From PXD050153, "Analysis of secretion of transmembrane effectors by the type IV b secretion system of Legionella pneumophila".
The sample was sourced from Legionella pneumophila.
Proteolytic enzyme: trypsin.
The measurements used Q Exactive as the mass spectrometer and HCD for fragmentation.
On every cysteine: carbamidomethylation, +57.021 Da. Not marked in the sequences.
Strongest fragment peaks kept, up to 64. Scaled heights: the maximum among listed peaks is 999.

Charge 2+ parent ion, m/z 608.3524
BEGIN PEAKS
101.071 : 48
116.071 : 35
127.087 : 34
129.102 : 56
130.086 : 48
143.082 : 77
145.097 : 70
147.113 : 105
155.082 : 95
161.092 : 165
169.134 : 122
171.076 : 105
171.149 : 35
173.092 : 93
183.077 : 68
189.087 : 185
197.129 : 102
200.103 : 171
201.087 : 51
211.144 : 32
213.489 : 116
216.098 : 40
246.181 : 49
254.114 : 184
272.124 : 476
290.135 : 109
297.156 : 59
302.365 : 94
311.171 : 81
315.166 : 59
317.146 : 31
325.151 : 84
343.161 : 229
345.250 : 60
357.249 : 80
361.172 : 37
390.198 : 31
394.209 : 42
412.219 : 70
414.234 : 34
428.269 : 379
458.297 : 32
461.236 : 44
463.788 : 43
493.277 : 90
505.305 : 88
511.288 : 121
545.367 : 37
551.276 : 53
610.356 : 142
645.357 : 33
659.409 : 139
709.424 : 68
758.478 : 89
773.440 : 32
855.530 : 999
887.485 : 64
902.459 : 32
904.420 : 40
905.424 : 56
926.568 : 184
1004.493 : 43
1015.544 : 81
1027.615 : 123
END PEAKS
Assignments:
y(1) 147.113
y(2) 246.181
y(3) 345.250
y(5) 545.367
y(6) 659.409
y(7) 758.478
y(8) 855.530
y(8)++ 428.269
y(9) 926.568
y(9)++ 463.788
y(10) 1027.615
b(2) 189.087
b(3) 290.135
b(4) 361.172
y(1)-H2O 129.102
y(1)-NH3 130.086
y(10)-H2O++ 505.305
b(2)-H2O 171.076
b(3)-H2O 272.124
b(4)-H2O 343.161
a(2) 161.092
int(TA-CO) 145.097
int(TA-H2O) 155.082
int(PV-CO) 169.134
int(TA) 173.092
int(PV) 197.129
int(NT) 216.098
int(VNT-H2O) 297.156
int(PVN) 311.171
int(VNT) 315.166
int(PVNT) 412.219
int(VNTV) 414.234
int(PVNTV) 511.288
int(PVNTVV) 610.356
Suggested sequence: TSTAPVNTVVVK (near certain)
Mods: none
Explained intensity: 72%
Bonds covered: 9 of 11
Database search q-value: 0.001
Protein: Coiled coil domain protein (lpg1836, Q5ZUG2)
Neutral mass: 1214.690 Da